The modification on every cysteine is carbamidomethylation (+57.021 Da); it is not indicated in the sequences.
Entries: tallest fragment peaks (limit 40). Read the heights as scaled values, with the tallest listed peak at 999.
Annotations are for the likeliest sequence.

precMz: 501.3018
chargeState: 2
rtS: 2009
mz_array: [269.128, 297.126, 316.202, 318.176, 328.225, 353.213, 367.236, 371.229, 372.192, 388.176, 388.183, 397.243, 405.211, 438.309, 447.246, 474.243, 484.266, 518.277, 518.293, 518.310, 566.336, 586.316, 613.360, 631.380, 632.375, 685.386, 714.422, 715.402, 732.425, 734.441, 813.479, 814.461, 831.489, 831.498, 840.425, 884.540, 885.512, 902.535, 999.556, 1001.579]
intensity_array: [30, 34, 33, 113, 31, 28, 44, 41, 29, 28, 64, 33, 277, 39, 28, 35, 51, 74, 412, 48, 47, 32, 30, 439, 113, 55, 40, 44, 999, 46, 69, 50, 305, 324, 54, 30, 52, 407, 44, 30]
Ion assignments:
mz,ion
732.425,y7
631.380,y6
518.293,y5
902.535,y9
831.489,y8
405.211,y4
318.176,y3
813.479,y8-18
388.183,y4-17
885.512,y9-17
814.461,y8-17
715.402,y7-17
371.229,b4
714.422,y7-18
328.225,int TLL
613.360,y6-18
353.213,b4-18
Ranking: {"VAVTLLSNGK": "very high"}
Modified residues: none | Monoisotopic mass: 1000.5917 Da | Backbone bonds with an ion: 7 of 9 | Precursor neutral mass: 1000.589 Da

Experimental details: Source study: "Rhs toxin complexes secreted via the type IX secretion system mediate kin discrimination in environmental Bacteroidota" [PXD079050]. The specimen is from Chryseobacterium nematophagum. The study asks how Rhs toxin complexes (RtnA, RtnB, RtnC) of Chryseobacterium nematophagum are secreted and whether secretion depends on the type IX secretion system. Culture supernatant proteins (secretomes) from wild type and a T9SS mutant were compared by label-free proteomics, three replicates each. Experimental condition: material: culture supernatant (secreted proteins); genotype: wild type; time: overnight culture; extract: TCA precipitation. Peptides were generated by digestion with trypsin. Instrument | timsTOF HT.